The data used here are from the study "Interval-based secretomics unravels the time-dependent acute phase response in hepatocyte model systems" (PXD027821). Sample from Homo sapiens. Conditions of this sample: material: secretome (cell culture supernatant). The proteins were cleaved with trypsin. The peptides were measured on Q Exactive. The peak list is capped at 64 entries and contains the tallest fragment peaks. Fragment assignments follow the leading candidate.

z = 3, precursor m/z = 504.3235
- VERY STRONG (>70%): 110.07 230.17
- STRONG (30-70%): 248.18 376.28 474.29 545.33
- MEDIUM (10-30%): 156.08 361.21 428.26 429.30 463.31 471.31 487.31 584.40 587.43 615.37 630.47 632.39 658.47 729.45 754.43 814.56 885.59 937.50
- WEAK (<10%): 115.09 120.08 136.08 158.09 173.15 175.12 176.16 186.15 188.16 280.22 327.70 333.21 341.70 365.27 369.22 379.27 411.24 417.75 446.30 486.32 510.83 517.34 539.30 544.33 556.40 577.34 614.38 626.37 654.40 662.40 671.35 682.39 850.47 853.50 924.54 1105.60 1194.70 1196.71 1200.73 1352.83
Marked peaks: 376.28 (y1 +K(tmt)) | 463.31 (y2 +S) | 754.43 (y4 +YQ) | 379.27 (b3²⁺ +(tmt)-AVK(tmt)) | 136.08 (imm(Y)) | 230.17 (tag ion)
Interpretation: (tmt)-AVK(tmt)YQSK(tmt) (0.50)
Neutral mass: 1509.949 Da